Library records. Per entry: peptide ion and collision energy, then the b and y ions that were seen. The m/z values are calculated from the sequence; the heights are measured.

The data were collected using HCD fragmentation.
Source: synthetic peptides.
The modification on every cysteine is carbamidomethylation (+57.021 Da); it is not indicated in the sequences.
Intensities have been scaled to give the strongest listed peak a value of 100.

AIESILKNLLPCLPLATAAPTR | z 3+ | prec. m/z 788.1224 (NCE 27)
175.119 4 y1
185.128 7 b2
314.171 3 b3
344.193 1 y7++
373.219 10 y3
401.203 4 b4
435.258 4 b8++
444.257 14 y4
449.261 51 y9++
491.800 10 b9++
505.803 10 y10++
514.287 7 b5
515.294 14 y5
548.342 7 b10++
596.869 2 b11++
616.341 23 y6
627.371 6 b6
634.345 74 y12++
676.884 6 b12++
687.378 23 y7
690.887 4 y13++
733.426 3 b13++
755.466 2 b7
800.462 9 y8
868.498 4 y16++
869.509 11 b8
897.515 100 y9
925.040 4 y17++
982.593 23 b9
1010.599 7 y10
1089.619 3 y20++
1095.677 50 b10
1170.630 3 y11
1267.683 25 y12
1352.761 4 b12
1465.845 9 b13

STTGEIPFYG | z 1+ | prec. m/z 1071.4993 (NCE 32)
189.087 4 b2
239.103 37 y2
290.135 2 b3
347.156 8 b4
386.171 25 y3
476.199 44 b5
483.224 100 y4
589.283 7 b6
596.308 10 y5
686.336 2 b7
833.404 1 b8
996.467 1 b9

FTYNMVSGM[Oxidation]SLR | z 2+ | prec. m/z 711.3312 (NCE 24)
175.119 5 y1
249.123 21 b2
288.203 3 y2
375.235 7 y3
412.187 3 b3
448.720 1 y8++
505.742 1 y9++
522.270 3 y4
526.230 13 b4
579.292 29 y5
587.273 23 y10++
637.797 4 y11++
657.270 19 b5
666.324 100 y6
756.339 9 b6
765.392 75 y7
843.371 2 b7
896.433 34 y8
1010.476 38 y9
1047.427 1 b9
1173.539 26 y10
1274.587 2 y11

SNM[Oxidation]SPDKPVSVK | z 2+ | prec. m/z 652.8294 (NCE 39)
147.113 61 y1
202.082 62 b2
246.181 18 y2
333.213 37 y3
349.118 26 b3
432.282 7 y4
435.258 14 y8++
436.150 5 b4
478.774 7 y9++
529.334 100 y5
552.292 7 y10++
657.429 35 y6
772.456 12 y7
869.509 67 y8
956.541 22 y9
1103.577 3 y10

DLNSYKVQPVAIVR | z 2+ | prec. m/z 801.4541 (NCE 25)
175.119 19 y1
229.118 10 b2
274.187 10 y2
343.161 15 b3
387.271 9 y3
430.193 25 b4
458.309 11 y4
505.329 17 y9++
557.377 3 y5
586.861 14 y10++
593.257 13 b5
608.322 4 b11++
630.377 28 y11++
654.430 97 y6
664.864 2 b12++
687.399 48 y12++
721.352 9 b6
743.941 56 y13++
782.488 100 y7
820.420 51 b7
881.557 98 y8
948.479 41 b8
1009.652 55 y9
1144.600 4 b10
1172.715 16 y10
1215.637 4 b11
1259.747 10 y11
1328.721 4 b12
1373.790 3 y12
1427.789 8 b13